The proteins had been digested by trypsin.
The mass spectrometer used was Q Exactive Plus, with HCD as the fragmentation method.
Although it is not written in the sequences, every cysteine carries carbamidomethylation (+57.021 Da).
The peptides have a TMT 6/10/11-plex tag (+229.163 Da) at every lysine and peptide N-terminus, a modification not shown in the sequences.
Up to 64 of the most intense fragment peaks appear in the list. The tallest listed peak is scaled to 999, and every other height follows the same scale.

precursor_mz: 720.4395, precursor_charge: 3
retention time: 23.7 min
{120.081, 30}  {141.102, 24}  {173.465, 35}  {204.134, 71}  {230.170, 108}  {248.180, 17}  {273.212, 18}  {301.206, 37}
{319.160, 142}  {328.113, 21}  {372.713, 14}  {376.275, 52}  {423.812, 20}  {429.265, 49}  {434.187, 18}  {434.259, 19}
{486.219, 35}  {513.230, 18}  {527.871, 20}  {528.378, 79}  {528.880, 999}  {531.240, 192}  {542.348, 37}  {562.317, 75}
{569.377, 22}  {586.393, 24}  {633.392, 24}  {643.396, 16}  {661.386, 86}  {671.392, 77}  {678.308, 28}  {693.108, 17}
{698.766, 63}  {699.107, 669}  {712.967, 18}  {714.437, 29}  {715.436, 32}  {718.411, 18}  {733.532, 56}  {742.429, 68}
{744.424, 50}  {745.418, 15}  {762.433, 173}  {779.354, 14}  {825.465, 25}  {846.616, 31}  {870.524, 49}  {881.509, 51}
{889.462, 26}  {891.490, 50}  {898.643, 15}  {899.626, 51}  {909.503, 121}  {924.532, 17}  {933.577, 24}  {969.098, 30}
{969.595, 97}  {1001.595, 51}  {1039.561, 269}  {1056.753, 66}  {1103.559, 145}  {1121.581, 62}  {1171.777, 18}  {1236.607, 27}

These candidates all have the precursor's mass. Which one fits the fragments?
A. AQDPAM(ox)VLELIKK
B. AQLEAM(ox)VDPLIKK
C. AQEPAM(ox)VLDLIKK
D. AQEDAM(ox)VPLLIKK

B; AQLEAM(ox)VDPLIKK. The b and y ions that match come to 6 for A, 15 for B, 6 for C and 6 for D.

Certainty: very high
Assignments: y5 2+ = 528.88, precursor-CH4SO 3+ = 699.11, b8-CH4SO = 1039.56, b8 = 1103.56, cleaved tag = 230.17, b4 = 671.39, b5 = 742.43, y5 = 1056.75, y2 = 733.53, y1 = 376.28, b2 = 429.27, b3 = 542.35, b1 = 301.21, y3 = 846.62, precursor-H2O 3+ = 714.44, b6 = 889.46, b6-CH4SO = 825.47, y6 2+ = 586.39, y3 2+ = 423.81, y6 = 1171.78, a1 = 273.21, b7-CH4SO = 924.53, a4 = 643.40